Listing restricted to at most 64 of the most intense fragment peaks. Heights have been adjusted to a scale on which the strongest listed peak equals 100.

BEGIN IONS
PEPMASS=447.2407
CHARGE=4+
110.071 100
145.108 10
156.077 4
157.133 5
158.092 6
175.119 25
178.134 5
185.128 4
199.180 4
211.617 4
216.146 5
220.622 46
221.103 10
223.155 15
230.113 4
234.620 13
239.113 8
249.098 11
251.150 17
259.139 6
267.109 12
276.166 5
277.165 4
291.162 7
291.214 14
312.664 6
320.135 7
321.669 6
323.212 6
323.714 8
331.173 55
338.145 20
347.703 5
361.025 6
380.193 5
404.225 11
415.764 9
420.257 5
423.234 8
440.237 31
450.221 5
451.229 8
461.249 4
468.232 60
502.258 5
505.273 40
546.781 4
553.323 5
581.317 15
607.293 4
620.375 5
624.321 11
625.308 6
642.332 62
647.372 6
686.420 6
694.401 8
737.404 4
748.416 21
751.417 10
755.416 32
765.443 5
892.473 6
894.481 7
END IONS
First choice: [iTRAQ4plex]-ADHLLAEHLHTQTR [99%]
Mods: an iTRAQ 4-plex tag on the N-terminus
Formula: C74[13C]3H124N25[15N]O23
Theoretical neutral mass: 1784.9404 Da
Bond coverage: 13 of 13
Species: Mus musculus
Neutral mass: 1784.934 Da
Order not shown by the fragments: none
Peak assignments: y1 at 175.119 | y2 at 276.166 | y3 at 404.225 | y4 at 505.273 | y5 at 642.332 | y5^2 at 321.669 | y6 at 755.416 | y7 at 892.473 | y9^2 at 546.781 | b1 at 216.146 | b2 at 331.173 | b3 at 468.232 | b3^2 at 234.620 | b4 at 581.317 | b4^2 at 291.162 | b5 at 694.401 | b5^2 at 347.703 | b6 at 765.443 | b7 at 894.481 | y1-17 at 158.092 | y2-17 at 259.139 | y5-18 at 624.321 | y5-17 at 625.308 | y5-18^2 at 312.664 | y6-18 at 737.404 | y8-18^2 at 502.258 | b3-18 at 450.221 | a4 at 553.323 | int(LA-28) at 157.133 | int(LA) at 185.128 | int(HT-18) at 221.103 | int(HL-28) at 223.155 | int(TQ) at 230.113 | int(HT) at 239.113 | int(EH-18) at 249.098 | int(HL) at 251.150 | int(EH) at 267.109 | int(AEH-18) at 320.135 | int(AEH) at 338.145 | int(EHL) at 380.193 | int(LAEH) at 451.229 | Imm-H at 110.071 | intact tag at 145.108

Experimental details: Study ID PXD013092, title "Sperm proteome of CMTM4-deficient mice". The specimen is from Mus musculus. The sample: material: sperm; itraq mix: Cmtm4 knockout and wild type. The proteins underwent trypsin digestion. The experiment used Q Exactive as its mass spectrometer.